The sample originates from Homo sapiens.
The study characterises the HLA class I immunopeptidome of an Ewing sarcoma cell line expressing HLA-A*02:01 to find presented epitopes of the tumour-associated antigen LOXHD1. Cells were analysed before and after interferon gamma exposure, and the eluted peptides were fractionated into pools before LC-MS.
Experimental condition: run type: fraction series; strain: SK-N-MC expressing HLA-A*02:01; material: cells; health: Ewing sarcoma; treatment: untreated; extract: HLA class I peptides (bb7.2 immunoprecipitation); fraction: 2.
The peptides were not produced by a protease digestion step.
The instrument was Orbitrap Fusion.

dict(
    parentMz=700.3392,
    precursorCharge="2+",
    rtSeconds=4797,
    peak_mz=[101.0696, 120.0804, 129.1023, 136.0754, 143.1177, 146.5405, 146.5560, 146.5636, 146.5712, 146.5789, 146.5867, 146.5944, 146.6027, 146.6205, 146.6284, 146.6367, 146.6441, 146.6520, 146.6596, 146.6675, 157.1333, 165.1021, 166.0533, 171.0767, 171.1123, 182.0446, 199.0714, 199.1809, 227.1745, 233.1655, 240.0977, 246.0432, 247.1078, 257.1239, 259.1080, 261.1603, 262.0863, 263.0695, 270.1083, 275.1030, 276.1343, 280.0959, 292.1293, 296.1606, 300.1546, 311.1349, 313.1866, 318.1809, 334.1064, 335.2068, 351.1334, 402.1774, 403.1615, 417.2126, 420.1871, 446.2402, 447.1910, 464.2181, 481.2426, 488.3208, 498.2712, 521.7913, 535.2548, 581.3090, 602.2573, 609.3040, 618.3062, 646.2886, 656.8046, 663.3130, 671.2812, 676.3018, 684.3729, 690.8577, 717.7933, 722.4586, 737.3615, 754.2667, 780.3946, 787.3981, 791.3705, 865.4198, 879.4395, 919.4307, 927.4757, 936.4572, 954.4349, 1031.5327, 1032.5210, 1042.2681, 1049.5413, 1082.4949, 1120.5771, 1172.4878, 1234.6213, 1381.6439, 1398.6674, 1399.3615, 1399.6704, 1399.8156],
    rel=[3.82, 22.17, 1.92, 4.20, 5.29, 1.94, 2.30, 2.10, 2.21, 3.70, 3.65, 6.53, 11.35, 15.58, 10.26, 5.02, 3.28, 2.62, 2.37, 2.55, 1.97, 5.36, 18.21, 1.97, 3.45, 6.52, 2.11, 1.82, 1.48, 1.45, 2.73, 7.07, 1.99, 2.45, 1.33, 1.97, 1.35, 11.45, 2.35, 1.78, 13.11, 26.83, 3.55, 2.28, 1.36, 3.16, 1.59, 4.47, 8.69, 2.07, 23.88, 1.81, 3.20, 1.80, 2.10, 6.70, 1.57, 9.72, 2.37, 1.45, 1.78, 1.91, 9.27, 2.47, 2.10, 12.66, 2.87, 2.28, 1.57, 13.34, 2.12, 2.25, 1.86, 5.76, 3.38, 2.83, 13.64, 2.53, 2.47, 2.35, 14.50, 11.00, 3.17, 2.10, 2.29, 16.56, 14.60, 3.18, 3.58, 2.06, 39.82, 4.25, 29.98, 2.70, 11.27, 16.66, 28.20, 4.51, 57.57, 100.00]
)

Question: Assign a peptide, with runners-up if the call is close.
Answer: GIFQYQQALANM[+15.9949] - near certain

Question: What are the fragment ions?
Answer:
* 166.0533 = y1 +M[+15.9949]
* 280.0959 = y2 +N
* 351.1334 = y3 +A
* 464.2181 = y4 +L
* 535.2548 = y5 +A
* 663.3130 = y6 +Q
* 791.3705 = y7 +Q
* 954.4349 = y8 +Y
* 1082.4949 = y9 +Q
* 171.1123 = b2 +GI
* 318.1809 = b3 +F
* 446.2402 = b4 +Q
* 609.3040 = b5 +Y
* 737.3615 = b6 +Q
* 865.4198 = b7 +Q
* 936.4572 = b8 +A
* 1049.5413 = b9 +L
* 1120.5771 = b10 +A
* 1234.6213 = b11 +N
* 262.0863 = y2-18
* 263.0695 = y2-17
* 334.1064 = y3-17
* 447.1910 = y4-17
* 646.2886 = y6-17
* 919.4307 = b8-17
* 1031.5327 = b9-18
* 1032.5210 = b9-17
* 143.1177 = a2
* 581.3090 = a5
* 1399.6704 = p
* 233.1655 = IF-28 internal
* 257.1239 = QQ internal
* 261.1603 = IF internal
* 276.1343 = FQ internal
* 292.1293 = QY internal
* 313.1866 = QAL internal
* 420.1871 = QYQ internal
* 101.0696 = Imm-Q
* 120.0804 = Imm-F
* 136.0754 = Imm-Y

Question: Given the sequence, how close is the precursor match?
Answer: Since the calculated m/z is 700.3374, the error works out to +2.6 ppm.

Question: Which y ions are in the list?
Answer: y1, y2, y3, y4, y5, y6, y7, y8 and y9.